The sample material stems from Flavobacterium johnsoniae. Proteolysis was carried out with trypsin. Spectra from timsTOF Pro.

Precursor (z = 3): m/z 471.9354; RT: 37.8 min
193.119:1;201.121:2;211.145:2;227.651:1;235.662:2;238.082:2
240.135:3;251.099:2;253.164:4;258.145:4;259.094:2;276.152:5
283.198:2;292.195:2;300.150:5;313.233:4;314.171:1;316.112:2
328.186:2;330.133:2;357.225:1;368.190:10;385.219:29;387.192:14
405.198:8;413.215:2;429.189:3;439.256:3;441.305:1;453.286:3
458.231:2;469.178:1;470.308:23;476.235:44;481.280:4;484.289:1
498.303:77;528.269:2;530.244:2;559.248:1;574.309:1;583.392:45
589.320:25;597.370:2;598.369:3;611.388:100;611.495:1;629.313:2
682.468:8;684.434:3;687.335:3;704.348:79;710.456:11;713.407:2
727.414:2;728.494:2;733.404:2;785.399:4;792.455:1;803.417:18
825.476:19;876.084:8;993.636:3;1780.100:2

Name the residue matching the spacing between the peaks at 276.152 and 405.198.
The difference is 129.046, which corresponds to glutamate (E), residue mass 129.043.

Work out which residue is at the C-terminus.
Lysine (K)

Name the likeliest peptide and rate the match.
LRDLIVDIAEEK
Assignment confidence: almost certain

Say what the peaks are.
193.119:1 [?];201.121:2 [?];211.145:2 [?];227.651:1 [?];235.662:2 [?];238.082:2 [?]
240.135:3 [?];251.099:2 [?];253.164:4 [b(2)-NH3];258.145:4 [y(2)-H2O];259.094:2 [internal-EE];276.152:5 [y(2)]
283.198:2 [?];292.195:2 [?];300.150:5 [?];313.233:4 [?];314.171:1 [internal-IAE];316.112:2 [?]
328.186:2 [internal-IVD];330.133:2 [?];357.225:1 [a(3)];368.190:10 [b(3)-NH3];385.219:29 [b(3)];387.192:14 [y(3)-H2O]
405.198:8 [y(3)];413.215:2 [?];429.189:3 [?];439.256:3 [?];441.305:1 [?];453.286:3 [?]
458.231:2 [?];469.178:1 [?];470.308:23 [a(4)];476.235:44 [y(4)];481.280:4 [b(4)-NH3];484.289:1 [?]
498.303:77 [b(4)];528.269:2 [?];530.244:2 [?];559.248:1 [?];574.309:1 [?];583.392:45 [a(5)]
589.320:25 [y(5)];597.370:2 [?];598.369:3 [?];611.388:100 [b(5)];611.495:1 [?];629.313:2 [?]
682.468:8 [?];684.434:3 [?];687.335:3 [?];704.348:79 [y(6)];710.456:11 [b(6)];713.407:2 [?]
727.414:2 [?];728.494:2 [?];733.404:2 [?];785.399:4 [y(7)-H2O];792.455:1 [?];803.417:18 [y(7)]
825.476:19 [b(7)];876.084:8 [?];993.636:3 [?];1780.100:2 [?]

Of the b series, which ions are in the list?
b3, b4, b5, b6 and b7.

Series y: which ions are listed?
y2, y3, y4, y5, y6 and y7.

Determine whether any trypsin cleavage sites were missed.
Missed sites: 1, after R2.

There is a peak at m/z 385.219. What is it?
The annotation at m/z 385.219 is b(3), which stands for the first 3 residues (LRD), charge 1+.